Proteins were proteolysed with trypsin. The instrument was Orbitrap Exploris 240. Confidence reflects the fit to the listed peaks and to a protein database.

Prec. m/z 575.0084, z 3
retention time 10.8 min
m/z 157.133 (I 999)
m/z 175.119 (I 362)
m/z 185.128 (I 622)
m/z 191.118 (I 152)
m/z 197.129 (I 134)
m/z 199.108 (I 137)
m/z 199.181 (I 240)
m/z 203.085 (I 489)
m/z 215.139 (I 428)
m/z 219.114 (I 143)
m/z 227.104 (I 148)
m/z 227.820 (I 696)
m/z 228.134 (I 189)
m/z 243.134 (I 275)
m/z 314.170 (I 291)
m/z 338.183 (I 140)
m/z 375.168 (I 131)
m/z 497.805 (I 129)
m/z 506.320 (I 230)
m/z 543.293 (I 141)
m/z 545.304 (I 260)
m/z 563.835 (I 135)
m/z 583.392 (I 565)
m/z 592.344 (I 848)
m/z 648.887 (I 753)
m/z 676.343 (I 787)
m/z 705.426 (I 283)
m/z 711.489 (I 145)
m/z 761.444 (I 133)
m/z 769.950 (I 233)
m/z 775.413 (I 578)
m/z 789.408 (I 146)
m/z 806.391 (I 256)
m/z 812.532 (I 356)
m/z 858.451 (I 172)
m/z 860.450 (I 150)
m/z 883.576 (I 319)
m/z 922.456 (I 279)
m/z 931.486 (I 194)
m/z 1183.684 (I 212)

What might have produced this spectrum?
1. ALEILGDQATKPLVVR (99%)

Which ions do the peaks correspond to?
m/z 157.133: a2+
m/z 592.344: y11++
m/z 648.887: y12++
m/z 185.128: b2+
m/z 583.392: y5+
m/z 215.139: int. LE-CO
m/z 175.119: y1+
m/z 812.532: y7+
m/z 883.576: y8+
m/z 314.170: b3+
m/z 705.426: y13++
m/z 243.134: int. LE
m/z 769.950: y14++
m/z 506.320: y9++
m/z 1183.684: y11+
m/z 711.489: y6+
m/z 563.835: y10++
m/z 761.444: y14-NH3++
m/z 497.805: y9-NH3++